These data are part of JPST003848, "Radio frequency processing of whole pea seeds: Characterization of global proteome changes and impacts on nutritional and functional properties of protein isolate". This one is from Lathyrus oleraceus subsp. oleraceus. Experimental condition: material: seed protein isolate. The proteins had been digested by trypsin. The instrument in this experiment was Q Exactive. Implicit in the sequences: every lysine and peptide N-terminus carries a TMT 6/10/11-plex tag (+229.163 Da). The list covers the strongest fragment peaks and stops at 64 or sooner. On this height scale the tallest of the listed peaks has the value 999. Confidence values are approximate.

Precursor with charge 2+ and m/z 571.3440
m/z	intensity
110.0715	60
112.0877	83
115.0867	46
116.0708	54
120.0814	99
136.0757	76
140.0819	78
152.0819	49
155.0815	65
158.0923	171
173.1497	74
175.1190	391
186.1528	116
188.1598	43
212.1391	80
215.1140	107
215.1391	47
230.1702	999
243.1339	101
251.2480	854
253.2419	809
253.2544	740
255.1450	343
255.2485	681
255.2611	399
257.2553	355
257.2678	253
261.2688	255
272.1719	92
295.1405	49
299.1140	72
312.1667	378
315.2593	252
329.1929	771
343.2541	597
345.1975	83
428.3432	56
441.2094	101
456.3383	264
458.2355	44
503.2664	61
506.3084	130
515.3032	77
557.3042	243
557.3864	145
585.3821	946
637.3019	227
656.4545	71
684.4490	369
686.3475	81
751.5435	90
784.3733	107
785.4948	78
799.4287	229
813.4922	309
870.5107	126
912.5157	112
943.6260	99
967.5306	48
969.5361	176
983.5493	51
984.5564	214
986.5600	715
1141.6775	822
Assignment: LIEVEGPR
Chance of being right: 0.99
Modifications: only the fixed ones; Monoisotopic mass: 1140.6706 Da; Error: +2.5 ppm; Source protein: 60S ribosomal protein L9 (KIW84_021939, A0A9D4Y9Y6); Location: 24-31; Measured neutral mass: 1140.673 Da; Order taken from the database: none
Explained peaks: y1 (175.1190), y2 (272.1719), y3 (329.1929), y4 (458.2355), y5 (557.3042), y6 (686.3475), y7 (799.4287), b1 (343.2541), b2 (456.3383), b3 (585.3821), b4 (684.4490), b5 (813.4922), b6 (870.5107), y1-NH3 (158.0923), y2-NH3 (255.1450), y3-NH3 (312.1667), y4-NH3 (441.2094), a1 (315.2593), a2 (428.3432), a3 (557.3864), a4 (656.4545), a5 (785.4948), precursor (1141.6775), imm. R-NH3 (112.0877), cleaved tag (230.1702)